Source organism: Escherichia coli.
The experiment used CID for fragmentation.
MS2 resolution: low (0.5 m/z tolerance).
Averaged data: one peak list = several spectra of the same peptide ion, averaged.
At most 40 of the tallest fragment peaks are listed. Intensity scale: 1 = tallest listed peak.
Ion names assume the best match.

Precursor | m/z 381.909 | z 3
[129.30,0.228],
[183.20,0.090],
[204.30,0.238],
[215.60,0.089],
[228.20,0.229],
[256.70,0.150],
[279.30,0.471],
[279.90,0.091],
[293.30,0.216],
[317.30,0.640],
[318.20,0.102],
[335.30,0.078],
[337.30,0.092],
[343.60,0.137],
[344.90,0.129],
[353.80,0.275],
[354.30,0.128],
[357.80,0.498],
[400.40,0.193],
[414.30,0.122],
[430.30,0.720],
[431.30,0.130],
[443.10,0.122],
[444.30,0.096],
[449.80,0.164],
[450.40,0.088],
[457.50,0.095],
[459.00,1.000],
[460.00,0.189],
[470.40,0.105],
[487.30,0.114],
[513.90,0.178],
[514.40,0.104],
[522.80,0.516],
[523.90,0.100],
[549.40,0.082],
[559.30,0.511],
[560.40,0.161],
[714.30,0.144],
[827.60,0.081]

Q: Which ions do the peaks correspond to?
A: y2 at 204.30, y3 at 317.30, y4 at 430.30, y5 at 559.30, y6++ at 353.80, y8++ at 459.00, y9++ at 522.80, b2 at 228.20, b5++ at 293.30, b6 at 714.30, b6++ at 357.80, b7 at 827.60, b7++ at 414.30, y6-H2O++ at 344.90, y4 M+1 at 431.30, y5 M+1 at 560.40

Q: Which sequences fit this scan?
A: VKPLFELLGK (confidence 0.99)

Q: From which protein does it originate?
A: 2-hydroxy-3-oxopropionate reductase (glxR, P77161), residues 145 to 154.